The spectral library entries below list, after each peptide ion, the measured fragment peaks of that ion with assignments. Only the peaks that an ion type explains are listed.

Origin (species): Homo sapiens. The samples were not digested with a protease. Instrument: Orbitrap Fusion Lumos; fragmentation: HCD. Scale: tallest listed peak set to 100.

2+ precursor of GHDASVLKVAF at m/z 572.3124
-----
1) 110.071 / 30 = H immonium
2) 120.081 / 79 = F immonium
3) 166.086 / 51 = y1
4) 167.092 / 26 = a2
5) 195.088 / 100 = b2
6) 237.123 / 27 = y2
7) 310.115 / 45 = b3
8) 381.152 / 23 = b4
9) 445.249 / 26 = b9-H2O^2
10) 454.254 / 27 = b9^2
11) 454.756 / 30 = b9^2 isotope
12) 464.287 / 17 = y4
13) 489.772 / 25 = b10^2
14) 549.244 / 37 = b6-H2O
15) 567.251 / 39 = b6
16) 652.341 / 15 = a7
17) 662.327 / 16 = b7-H2O
18) 680.336 / 71 = b7
19) 808.435 / 19 = b8
20) 949.543 / 12 = y9
-----
How sure: almost certain

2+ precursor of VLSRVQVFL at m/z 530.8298
-----
1) 120.081 / 93 = F immonium
2) 132.102 / 18 = y1
3) 173.128 / 4 = internal LS-CO
4) 185.165 / 21 = a2
5) 201.124 / 5 = internal LS
6) 213.160 / 11 = b2
7) 219.149 / 7 = internal VF-CO
8) 228.134 / 4 = internal VQ
9) 247.144 / 6 = internal VF
10) 279.170 / 38 = y2
11) 300.191 / 8 = b3
12) 342.214 / 15 = b6^2
13) 391.749 / 4 = b7^2
14) 456.292 / 4 = b4
15) 471.268 / 4 = internal SRVQ
16) 555.362 / 4 = b5
17) 655.425 / 4 = a6
18) 683.420 / 50 = b6
19) 754.493 / 50 = a7
20) 782.488 / 100 = b7
21) 830.488 / 5 = y7-H2O
22) 848.498 / 43 = y7
23) 901.556 / 7 = a8
24) 929.558 / 29 = b8
25) 961.580 / 10 = y8
-----
How sure: almost certain

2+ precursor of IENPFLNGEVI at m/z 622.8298
-----
1) 120.081 / 82 = F immonium
2) 132.102 / 100 = y1
3) 215.139 / 54 = a2
4) 231.170 / 51 = y2
5) 243.133 / 70 = b2
6) 286.139 / 35 = internal GEV
7) 301.114 / 67 = internal NGE
8) 357.175 / 36 = b3
9) 358.213 / 33 = internal PFL
10) 359.171 / 30 = internal NPF
11) 400.182 / 22 = internal NGEV
12) 414.199 / 31 = internal LNGE
13) 573.302 / 23 = a5
14) 601.296 / 64 = b5
15) 658.316 / 37 = internal PFLNGE
16) 686.388 / 19 = a6
17) 714.382 / 82 = b6
18) 828.426 / 23 = b7
19) 868.424 / 26 = b8-NH3
20) 885.440 / 43 = b8
21) 997.462 / 53 = b9-NH3
22) 1014.488 / 67 = b9
-----
How sure: almost certain